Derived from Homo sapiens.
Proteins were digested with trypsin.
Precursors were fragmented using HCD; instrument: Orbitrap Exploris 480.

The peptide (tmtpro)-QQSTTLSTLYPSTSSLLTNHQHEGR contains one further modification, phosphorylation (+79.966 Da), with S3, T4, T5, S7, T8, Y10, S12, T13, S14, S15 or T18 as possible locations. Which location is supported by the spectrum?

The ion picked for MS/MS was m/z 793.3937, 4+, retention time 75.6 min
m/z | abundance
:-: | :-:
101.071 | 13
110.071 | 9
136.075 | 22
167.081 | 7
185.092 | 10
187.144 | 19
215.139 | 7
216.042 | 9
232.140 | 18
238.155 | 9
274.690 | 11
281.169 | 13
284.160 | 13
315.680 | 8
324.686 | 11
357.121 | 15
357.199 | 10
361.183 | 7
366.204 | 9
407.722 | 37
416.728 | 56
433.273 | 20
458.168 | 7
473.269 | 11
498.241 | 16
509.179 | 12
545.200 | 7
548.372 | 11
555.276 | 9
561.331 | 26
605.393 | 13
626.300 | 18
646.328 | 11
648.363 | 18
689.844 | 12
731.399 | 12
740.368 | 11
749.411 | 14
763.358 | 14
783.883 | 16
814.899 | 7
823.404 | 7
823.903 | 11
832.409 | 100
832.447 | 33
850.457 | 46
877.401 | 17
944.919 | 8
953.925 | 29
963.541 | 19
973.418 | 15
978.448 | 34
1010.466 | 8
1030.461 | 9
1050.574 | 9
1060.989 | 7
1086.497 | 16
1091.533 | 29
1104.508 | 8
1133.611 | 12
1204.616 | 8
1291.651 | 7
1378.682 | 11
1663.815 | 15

On the basis of y16^2 at 953.925 and y17^2 at 1010.466, the site that fits is Y10, not T8. With the modification on Y10 there is a fit to y14^2 at 783.883, y15^2 at 832.409 and y15 at 1663.815; with it on S12 there is not. With the modification on Y10 there is a fit to y16^2 at 953.925, y17^2 at 1010.466 and b7 at 1050.574; with it on S7 there is not. Y10 carries the modification: (tmtpro)-QQSTTLSTLY(ph)PSTSSLLTNHQHEGR.

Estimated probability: 99%
Peak identities:
232.140: y2
361.183: y3
498.241: y4
626.300: y5
763.358: y6
877.401: y7
978.448: y8
1091.533: y9
1204.616: y10
1291.651: y11
646.328: y11^2
1378.682: y12
689.844: y12^2
740.368: y13^2
783.883: y14^2
1663.815: y15
832.409: y15^2
555.276: y15^3
953.925: y16^2
1010.466: y17^2
1060.989: y18^2
1104.508: y19^2
433.273: b1
561.331: b2
648.363: b3
749.411: b4
850.457: b5
963.541: b6
1050.574: b7
823.404: y15-H2O^2
823.903: y15-NH3^2
944.919: y16-H2O^2
731.399: b4-H2O
832.447: b5-H2O
1133.611: b8-H2O
167.081: PS-H2O internal
185.092: PS internal
187.144: TL-CO internal
215.139: TL internal
357.121: LY(ph) internal
458.168: TLY(ph) internal
545.200: STLY(ph) internal
101.071: immonium Q
110.071: immonium H
136.075: immonium Y
216.042: immonium Y(ph)